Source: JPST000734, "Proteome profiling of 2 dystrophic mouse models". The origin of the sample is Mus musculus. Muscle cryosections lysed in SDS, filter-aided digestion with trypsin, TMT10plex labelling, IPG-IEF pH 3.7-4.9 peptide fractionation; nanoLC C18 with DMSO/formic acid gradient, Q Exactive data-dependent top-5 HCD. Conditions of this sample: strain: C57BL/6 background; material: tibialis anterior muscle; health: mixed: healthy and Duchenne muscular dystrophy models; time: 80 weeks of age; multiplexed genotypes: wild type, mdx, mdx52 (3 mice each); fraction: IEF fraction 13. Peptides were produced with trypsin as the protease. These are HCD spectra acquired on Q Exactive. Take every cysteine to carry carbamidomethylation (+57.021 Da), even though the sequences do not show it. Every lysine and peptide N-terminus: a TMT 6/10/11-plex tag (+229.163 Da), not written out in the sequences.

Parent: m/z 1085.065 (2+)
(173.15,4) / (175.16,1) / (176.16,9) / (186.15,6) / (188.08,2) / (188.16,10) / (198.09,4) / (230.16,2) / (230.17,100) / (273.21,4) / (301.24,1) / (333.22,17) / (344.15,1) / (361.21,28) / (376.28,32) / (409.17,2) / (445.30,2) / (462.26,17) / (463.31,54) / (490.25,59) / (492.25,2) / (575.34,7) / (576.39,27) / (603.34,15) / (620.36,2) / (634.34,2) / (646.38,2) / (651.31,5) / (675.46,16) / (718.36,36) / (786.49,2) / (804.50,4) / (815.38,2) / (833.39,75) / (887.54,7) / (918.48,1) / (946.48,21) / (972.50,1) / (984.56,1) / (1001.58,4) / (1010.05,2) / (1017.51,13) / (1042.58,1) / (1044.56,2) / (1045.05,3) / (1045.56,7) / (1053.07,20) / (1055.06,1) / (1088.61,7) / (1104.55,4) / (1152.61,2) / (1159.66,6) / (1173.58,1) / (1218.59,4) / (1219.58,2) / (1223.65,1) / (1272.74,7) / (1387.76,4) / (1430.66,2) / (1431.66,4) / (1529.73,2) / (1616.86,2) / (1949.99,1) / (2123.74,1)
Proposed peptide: MEIDDLASNM(+15.99)EVISK (0.99)
Modified residues: oxidation on M10 | Elemental formula: C86[13C]8H159N19[15N]2O32S2 | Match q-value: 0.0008 | Stretches of unproven order: none
Marked peaks: tag ion at 230.17 | b5 at 833.39 | b2 at 490.25 | y2 at 463.31 | b4 at 718.36 | y1 at 376.28 | b1 at 361.21 | y3 at 576.39 | b6 at 946.48 | precursor-CH4SO 2+ at 1053.07 | a1 at 333.22 | a2 at 462.26 | y4 at 675.46 | b3 at 603.34 | b7 at 1017.51 | y8-CH4SO at 1088.61 | a3 at 575.34 | y10-CH4SO at 1272.74 | y6-CH4SO at 887.54 | y9-CH4SO at 1159.66 | y7-CH4SO at 1001.58 | y11-CH4SO at 1387.76 | b8 at 1104.55 | y5 at 804.50 | b9 at 1218.59 | b11-CH4SO at 1430.66 | y2-H2O at 445.30 | b5-H2O at 815.38 | y5-H2O at 786.49 | y8 at 1152.61 | b12-CH4SO at 1529.73 | y9 at 1223.65 | internal IDD at 344.15 | a6 at 918.48